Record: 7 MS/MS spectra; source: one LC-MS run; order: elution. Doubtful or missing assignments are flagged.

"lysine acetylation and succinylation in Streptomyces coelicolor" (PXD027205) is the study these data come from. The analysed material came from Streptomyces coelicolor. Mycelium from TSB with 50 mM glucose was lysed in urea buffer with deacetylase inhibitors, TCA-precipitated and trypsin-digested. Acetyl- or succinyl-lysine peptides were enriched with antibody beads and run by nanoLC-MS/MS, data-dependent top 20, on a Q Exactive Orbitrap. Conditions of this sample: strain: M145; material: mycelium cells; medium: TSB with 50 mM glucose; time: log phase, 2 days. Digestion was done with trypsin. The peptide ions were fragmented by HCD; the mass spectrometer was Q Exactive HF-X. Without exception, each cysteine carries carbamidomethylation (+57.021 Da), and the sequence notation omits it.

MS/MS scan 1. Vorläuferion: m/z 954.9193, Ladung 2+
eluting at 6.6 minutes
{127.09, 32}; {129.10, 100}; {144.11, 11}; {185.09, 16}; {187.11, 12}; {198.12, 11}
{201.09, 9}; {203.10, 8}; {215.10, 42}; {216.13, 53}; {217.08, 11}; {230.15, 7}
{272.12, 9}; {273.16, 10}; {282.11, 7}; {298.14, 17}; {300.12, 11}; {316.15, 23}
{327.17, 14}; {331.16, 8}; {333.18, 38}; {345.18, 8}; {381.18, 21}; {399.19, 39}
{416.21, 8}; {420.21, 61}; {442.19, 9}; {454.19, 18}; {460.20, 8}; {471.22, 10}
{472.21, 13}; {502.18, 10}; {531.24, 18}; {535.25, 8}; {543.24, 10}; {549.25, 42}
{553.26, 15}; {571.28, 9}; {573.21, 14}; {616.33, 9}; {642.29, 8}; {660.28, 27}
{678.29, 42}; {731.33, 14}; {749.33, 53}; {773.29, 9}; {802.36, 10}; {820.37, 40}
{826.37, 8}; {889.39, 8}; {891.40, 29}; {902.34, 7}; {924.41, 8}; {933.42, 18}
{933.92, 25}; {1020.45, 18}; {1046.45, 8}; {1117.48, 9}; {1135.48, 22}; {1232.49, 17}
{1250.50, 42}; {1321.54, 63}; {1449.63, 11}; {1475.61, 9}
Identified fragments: -
Rank 1: unassigned

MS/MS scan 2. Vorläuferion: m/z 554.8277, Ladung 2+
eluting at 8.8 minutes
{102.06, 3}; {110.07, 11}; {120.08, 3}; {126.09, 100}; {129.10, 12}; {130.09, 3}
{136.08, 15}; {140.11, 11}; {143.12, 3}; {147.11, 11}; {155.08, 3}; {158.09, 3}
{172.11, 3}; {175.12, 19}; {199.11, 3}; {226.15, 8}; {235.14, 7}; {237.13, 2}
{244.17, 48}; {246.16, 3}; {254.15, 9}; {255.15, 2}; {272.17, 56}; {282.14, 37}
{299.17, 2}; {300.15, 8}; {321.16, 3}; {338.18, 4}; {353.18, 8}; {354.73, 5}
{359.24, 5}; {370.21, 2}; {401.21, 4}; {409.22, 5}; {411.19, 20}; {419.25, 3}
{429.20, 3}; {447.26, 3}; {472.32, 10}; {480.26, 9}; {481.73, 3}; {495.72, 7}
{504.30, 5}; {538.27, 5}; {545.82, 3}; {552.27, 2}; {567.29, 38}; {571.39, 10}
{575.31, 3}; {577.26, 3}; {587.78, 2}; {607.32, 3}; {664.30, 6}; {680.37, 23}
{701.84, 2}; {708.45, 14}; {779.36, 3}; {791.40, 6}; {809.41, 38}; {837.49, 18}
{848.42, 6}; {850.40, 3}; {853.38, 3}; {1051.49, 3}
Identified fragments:
| m/z | ion |
|---|---|
| 175.12 | y1 |
| 246.16 | y2 |
| 359.24 | y3 |
| 472.32 | y4 |
| 571.39 | y5 |
| 708.45 | y6 |
| 354.73 | y6(2+) |
| 837.49 | y7 |
| 419.25 | y7(2+) |
| 504.30 | y8(2+) |
| 401.21 | b3 |
| 538.27 | b4 |
| 158.09 | y1-NH3 |
| 254.15 | b2-H2O |
| 244.17 | a2 |
| 545.82 | precursor-H2O(2+) |
| 102.06 | imm E |
| 110.07 | imm H |
| 126.09 | imm K(ac)-NH3 |
| 143.12 | imm K(ac) |
Rank 1: TK(+42.01)EHVLLAR - 0.99
Calculated monoisotopic mass: 1107.6400 Da
Precursor mass error: +0.7 ppm
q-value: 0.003
Protein: Elongation factor Tu-1 (tuf1, P40174)
Residues: 118-126

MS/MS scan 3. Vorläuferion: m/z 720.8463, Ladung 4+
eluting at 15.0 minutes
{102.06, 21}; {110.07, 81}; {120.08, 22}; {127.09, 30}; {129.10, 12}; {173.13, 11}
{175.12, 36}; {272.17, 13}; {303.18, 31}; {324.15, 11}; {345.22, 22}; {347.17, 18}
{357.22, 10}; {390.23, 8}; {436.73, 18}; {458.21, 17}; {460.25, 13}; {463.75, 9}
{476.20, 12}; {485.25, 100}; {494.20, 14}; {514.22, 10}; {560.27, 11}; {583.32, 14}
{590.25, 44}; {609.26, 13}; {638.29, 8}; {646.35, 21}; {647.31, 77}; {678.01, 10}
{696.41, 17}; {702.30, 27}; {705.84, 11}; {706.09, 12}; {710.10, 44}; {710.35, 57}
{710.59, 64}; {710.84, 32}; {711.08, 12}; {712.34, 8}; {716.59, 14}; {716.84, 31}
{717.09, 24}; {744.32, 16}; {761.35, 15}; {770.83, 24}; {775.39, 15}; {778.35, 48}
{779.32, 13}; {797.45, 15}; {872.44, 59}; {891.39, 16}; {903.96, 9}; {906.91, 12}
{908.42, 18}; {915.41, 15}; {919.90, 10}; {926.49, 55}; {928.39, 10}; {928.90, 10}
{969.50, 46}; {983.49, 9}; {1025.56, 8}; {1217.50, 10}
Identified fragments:
| m/z | ion |
|---|---|
| 175.12 | y1 |
| 303.18 | y2 |
| 560.27 | y4 |
| 647.31 | y5 |
| 778.35 | y6 |
| 915.41 | y7 |
| 458.21 | y7(2+) |
| 1217.50 | y10 |
| 609.26 | y10(2+) |
| 702.30 | y11(2+) |
| 770.83 | y12(2+) |
| 514.22 | y12(3+) |
| 357.22 | b3 |
| 583.32 | b5 |
| 696.41 | b6 |
| 797.45 | b7 |
| 926.49 | b8 |
| 463.75 | b8(2+) |
| 1025.56 | b9 |
| 983.49 | b17(2+) |
| 891.39 | y14-NH3(2+) |
| 919.90 | y15-NH3(2+) |
| 390.23 | b7-H2O(2+) |
| 173.13 | a2 |
| 716.59 | precursor-NH3(4+) |
| 102.06 | imm E |
| 110.07 | imm H |
| 716.84 | precursor-NH3(4+) M+1 |
| 717.09 | precursor-NH3(4+) M+2 |
Rank 1: TVRPELTEVGSK(+43.01)HWAACHMSQEQR - 0.80

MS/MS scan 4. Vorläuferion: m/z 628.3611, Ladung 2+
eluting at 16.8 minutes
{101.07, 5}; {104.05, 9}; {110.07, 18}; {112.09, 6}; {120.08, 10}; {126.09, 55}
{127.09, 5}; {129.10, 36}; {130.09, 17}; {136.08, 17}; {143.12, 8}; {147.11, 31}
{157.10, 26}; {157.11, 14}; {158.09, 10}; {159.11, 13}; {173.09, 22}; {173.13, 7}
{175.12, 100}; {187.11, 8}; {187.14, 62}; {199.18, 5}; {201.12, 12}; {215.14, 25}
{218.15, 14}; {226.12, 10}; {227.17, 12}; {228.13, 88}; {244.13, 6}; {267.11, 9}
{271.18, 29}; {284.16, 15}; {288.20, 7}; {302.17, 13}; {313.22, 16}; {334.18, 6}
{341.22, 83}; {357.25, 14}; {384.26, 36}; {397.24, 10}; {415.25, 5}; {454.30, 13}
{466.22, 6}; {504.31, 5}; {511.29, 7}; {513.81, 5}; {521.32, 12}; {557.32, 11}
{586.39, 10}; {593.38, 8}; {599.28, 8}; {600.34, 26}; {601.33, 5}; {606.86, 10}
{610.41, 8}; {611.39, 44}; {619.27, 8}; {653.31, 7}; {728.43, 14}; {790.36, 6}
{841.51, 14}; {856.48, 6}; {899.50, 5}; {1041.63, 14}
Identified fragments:
| m/z | ion |
|---|---|
| 147.11 | y1 |
| 357.25 | y3 |
| 504.31 | y4 |
| 899.50 | y7 |
| 187.11 | b2 |
| 244.13 | b3 |
| 129.10 | y1-H2O |
| 130.09 | y1-NH3 |
| 226.12 | b3-H2O |
| 159.11 | a2 |
| 110.07 | imm H |
| 120.08 | imm F |
Rank 1: VSGLSK(+43.01)HFPIK - 0.35

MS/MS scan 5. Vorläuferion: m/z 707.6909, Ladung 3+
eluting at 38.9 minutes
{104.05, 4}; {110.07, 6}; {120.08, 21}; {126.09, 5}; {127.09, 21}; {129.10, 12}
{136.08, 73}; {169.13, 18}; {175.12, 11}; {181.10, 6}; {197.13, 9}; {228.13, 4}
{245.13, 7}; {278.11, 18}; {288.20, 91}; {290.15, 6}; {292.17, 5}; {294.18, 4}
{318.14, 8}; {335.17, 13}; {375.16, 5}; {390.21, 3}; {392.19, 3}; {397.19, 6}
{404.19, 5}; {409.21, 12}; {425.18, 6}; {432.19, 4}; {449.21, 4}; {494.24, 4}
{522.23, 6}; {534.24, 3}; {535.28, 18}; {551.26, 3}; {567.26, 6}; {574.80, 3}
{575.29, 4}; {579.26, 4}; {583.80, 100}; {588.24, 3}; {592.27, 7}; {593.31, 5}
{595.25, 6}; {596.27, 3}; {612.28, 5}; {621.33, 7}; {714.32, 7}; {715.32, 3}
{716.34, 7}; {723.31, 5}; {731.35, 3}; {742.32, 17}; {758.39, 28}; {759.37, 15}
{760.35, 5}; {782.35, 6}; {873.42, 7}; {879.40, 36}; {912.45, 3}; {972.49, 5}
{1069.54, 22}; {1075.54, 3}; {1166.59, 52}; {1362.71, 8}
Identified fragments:
| m/z | ion |
|---|---|
| 175.12 | y1 |
| 288.20 | y2 |
| 758.39 | y6 |
| 873.42 | y7 |
| 972.49 | y8 |
| 1069.54 | y9 |
| 535.28 | y9(2+) |
| 1166.59 | y10 |
| 583.80 | y10(2+) |
| 1362.71 | y12 |
| 335.17 | b2 |
| 392.19 | b3 |
| 449.21 | b4 |
| 612.28 | b5 |
| 575.29 | b10(2+) |
| 574.80 | y10-H2O(2+) |
| 318.14 | b2-NH3 |
| 375.16 | b3-NH3 |
| 432.19 | b4-NH3 |
| 595.25 | b5-NH3 |
| 742.32 | b6-NH3 |
| 169.13 | PV-CO internal |
| 197.13 | PV internal |
| 245.13 | FP internal |
| 278.11 | GGY internal |
| 294.18 | PVP internal |
| 409.21 | PPVD internal |
| 425.18 | GGYF internal |
| 110.07 | imm H |
| 120.08 | imm F |
| 136.08 | imm Y |
Rank 1: YK(+43.01)GGYFPVPPVDHFADLR - 0.55; alternatively (+43.01)-YKGGYFPVPPVDHFADLR - 0.35
Too few site-determining ions to place the modification firmly.
Protein: Glutamine synthetase (glnA, P15106)
Residues: 173-190

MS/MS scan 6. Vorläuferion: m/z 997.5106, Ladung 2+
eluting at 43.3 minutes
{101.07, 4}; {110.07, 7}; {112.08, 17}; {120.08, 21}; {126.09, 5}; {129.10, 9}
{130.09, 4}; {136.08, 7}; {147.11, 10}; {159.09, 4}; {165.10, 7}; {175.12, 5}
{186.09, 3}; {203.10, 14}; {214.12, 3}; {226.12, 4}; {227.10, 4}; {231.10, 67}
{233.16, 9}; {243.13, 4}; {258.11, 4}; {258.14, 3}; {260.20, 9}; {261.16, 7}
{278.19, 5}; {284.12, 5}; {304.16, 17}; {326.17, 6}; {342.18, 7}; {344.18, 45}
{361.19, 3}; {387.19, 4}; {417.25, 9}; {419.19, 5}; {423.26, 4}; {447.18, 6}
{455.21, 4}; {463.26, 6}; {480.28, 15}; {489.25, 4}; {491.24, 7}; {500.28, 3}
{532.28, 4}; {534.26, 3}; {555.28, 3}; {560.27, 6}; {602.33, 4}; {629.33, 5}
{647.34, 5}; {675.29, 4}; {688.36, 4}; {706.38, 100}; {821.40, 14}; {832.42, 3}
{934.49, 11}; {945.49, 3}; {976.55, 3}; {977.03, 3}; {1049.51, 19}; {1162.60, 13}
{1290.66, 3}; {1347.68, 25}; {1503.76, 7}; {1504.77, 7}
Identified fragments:
| m/z | ion |
|---|---|
| 147.11 | y1 |
| 260.20 | y2 |
| 423.26 | y3 |
| 480.28 | y4 |
| 706.38 | y6 |
| 821.40 | y7 |
| 934.49 | y8 |
| 1049.51 | y9 |
| 1162.60 | y10 |
| 1290.66 | y11 |
| 1347.68 | y12 |
| 1503.76 | y13 |
| 231.10 | b2 |
| 344.18 | b3 |
| 647.34 | b5 |
| 832.42 | b7 |
| 129.10 | y1-H2O |
| 130.09 | y1-NH3 |
| 463.26 | y4-NH3 |
| 688.36 | y6-H2O |
| 326.17 | b3-H2O |
| 629.33 | b5-H2O |
| 203.10 | a2 |
| 186.09 | GQ internal |
| 214.12 | K(+27.99)G internal |
| 227.10 | PE internal |
| 233.16 | LF-CO internal |
| 243.13 | EL internal |
| 261.16 | LF internal |
| 284.12 | PEG internal |
| 304.16 | FK(+27.99) internal |
| 342.18 | K(+27.99)GQ internal |
| 361.19 | FK(+27.99)G internal |
| 417.25 | LFK(+27.99) internal |
| 447.18 | PEGY internal |
| 489.25 | FK(+27.99)GQ internal |
| 560.27 | PEGYL internal |
| 101.07 | imm Q |
| 120.08 | imm F |
| 136.08 | imm Y |
| 1504.77 | y13 M+1 |
Rank 1: TELFK(+27.99)GQLDLDPEGYLK - 0.90
Calculated monoisotopic mass: 1993.0044 Da
Precursor mass error: +1.1 ppm
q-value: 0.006
Protein: Thioredoxin reductase (trxB, P52215)
Residues: 245-261

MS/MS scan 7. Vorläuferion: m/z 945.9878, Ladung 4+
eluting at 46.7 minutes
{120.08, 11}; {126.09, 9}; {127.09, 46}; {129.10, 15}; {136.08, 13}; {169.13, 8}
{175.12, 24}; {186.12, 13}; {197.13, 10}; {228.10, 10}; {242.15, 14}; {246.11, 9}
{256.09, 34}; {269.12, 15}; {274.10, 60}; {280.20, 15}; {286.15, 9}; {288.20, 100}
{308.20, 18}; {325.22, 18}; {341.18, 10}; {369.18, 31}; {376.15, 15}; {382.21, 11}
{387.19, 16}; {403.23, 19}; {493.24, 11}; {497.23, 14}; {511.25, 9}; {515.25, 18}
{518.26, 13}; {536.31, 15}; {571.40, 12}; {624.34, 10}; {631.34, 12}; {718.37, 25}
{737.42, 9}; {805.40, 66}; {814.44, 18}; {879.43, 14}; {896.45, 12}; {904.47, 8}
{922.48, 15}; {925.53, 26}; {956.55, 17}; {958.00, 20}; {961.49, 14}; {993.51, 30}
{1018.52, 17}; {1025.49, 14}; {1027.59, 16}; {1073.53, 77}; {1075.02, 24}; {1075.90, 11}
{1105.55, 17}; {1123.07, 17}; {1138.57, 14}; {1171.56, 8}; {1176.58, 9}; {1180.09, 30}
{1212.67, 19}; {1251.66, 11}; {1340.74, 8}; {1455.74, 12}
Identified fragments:
| m/z | ion |
|---|---|
| 175.12 | y1 |
| 288.20 | y2 |
| 403.23 | y3 |
| 518.26 | y4 |
| 631.34 | y5 |
| 718.37 | y6 |
| 805.40 | y7 |
| 904.47 | y8 |
| 961.49 | y9 |
| 1018.52 | y10 |
| 1105.55 | y11 |
| 1176.58 | y12 |
| 814.44 | y16(2+) |
| 922.48 | y18(2+) |
| 958.00 | y19(2+) |
| 993.51 | y20(2+) |
| 1073.53 | y21(2+) |
| 1123.07 | y22(2+) |
| 1180.09 | y23(2+) |
| 274.10 | b3 |
| 387.19 | b4 |
| 515.25 | b5 |
| 896.45 | b9 |
| 1025.49 | b10 |
| 1138.57 | b11 |
| 1251.66 | b12 |
| 1171.56 | y23-NH3(2+) |
| 256.09 | b3-H2O |
| 369.18 | b4-H2O |
| 497.23 | b5-H2O |
| 246.11 | a3 |
| 169.13 | PV-CO internal |
| 197.13 | PV internal |
| 242.15 | LQ internal |
| 269.12 | GPN internal |
| 382.21 | GPNL internal |
| 126.09 | imm K(ac)-NH3 |
Rank 1: DGTLQGPNLELLK(+42.01)NVCAATDRPVVASGGVSSLDDLR picked at isotope +1 - 0.99
Calculated monoisotopic mass: 3778.9160 Da
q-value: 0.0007
Protein: Phosphoribosyl isomerase A (priA, P16250)
Residues: 171-206